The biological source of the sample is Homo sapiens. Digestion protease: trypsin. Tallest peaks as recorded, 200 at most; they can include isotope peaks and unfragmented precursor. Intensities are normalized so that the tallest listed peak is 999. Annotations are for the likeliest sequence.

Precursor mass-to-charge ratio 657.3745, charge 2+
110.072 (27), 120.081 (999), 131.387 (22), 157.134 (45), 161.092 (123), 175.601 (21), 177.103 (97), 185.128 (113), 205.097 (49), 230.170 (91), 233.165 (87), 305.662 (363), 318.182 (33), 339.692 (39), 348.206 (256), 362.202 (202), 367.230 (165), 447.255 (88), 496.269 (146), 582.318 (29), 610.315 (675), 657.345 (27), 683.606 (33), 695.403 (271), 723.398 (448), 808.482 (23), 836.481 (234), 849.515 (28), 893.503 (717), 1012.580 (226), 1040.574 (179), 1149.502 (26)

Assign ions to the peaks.
110.072: imm H, 120.081: imm F, 157.134: int IA-CO, 161.092: y_2, 177.103: int GF-CO, 185.128: int IA, 205.097: int GF, 230.170: cleaved tag, 318.182: int LGF, 367.230: b_1, 447.255: b_6++, 496.269: b_2, 582.318: a_3, 610.315: b_3, 695.403: a_4, 723.398: b_4, 808.482: a_5, 836.481: b_5, 893.503: b_6, 1012.580: a_7, 1040.574: b_7

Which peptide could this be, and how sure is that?
(+229.16)-HENILGFIAA (0.99)

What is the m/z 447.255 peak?
The peak at m/z 447.255 comes from b_6++, that is, the first 6 residues (HENILG), charge 2+.